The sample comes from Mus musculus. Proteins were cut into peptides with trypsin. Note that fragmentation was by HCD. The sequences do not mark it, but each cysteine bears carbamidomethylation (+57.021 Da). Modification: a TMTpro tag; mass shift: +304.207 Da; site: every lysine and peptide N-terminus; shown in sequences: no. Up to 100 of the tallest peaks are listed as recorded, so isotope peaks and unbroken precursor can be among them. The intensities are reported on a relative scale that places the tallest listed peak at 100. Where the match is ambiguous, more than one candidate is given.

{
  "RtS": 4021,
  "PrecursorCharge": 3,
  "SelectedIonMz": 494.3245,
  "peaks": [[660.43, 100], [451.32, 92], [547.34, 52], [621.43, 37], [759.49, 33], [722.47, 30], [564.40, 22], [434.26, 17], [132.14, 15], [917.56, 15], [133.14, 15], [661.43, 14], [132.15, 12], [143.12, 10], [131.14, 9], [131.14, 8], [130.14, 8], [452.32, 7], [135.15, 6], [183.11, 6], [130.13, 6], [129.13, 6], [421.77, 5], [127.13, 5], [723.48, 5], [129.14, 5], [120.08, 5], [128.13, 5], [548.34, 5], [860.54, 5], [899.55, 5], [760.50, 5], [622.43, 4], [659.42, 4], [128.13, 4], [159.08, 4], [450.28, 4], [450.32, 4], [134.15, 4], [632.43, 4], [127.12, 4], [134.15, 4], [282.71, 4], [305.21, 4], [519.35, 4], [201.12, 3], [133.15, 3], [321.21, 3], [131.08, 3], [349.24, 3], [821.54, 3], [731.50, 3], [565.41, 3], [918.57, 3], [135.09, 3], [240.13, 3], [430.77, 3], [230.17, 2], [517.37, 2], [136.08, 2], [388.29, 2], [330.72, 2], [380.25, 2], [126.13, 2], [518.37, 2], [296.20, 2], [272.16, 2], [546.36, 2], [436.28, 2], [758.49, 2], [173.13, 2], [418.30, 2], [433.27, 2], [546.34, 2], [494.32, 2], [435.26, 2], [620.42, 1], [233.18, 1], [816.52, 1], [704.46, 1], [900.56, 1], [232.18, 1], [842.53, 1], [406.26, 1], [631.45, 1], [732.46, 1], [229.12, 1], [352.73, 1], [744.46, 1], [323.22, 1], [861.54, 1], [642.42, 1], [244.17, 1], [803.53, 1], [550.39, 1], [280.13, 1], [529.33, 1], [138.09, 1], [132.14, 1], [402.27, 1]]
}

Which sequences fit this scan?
{"EILVTGIK": "very high, 99%"}

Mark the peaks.
reporter (126.13), reporter (127.12), reporter (127.13), reporter (128.13), reporter (128.13), reporter (129.13), reporter (129.14), reporter (130.13), reporter (130.14), internal TG-CO (131.08), reporter (131.14), reporter (131.14), reporter (132.14), reporter (132.14), reporter (132.15), reporter (133.14), reporter (133.15), reporter (134.15), reporter (134.15), reporter (135.15), internal TG (159.08), internal VT-CO (173.13), internal VT-H2O (183.11), internal VT (201.12), internal TGI (272.16), y2²⁺ (282.71), intact tag (305.21), y4-H2O²⁺ (352.73), y5-H2O²⁺ (402.27), a1 (406.26), b1 (434.26), b1 isotope (435.26), y1 (451.32), y1 isotope (452.32), a2 (519.35), b2-H2O (529.33), b2 (547.34), b2 isotope (548.34), y2 (564.40), y2 isotope (565.41), y3 (621.43), y3 isotope (622.43), a3 (632.43), b3-H2O (642.42), b3 (660.43), b3 isotope (661.43), y4-H2O (704.46), y4 (722.47), y4 isotope (723.48), a4 (731.50), b4 (759.49), b4 isotope (760.50), y5-H2O (803.53), y5 (821.54), b5-H2O (842.53), b5 (860.54), b5 isotope (861.54), b6-H2O (899.55), b6-H2O isotope (900.56), b6 (917.56), b6 isotope (918.57)

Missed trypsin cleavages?
Zero.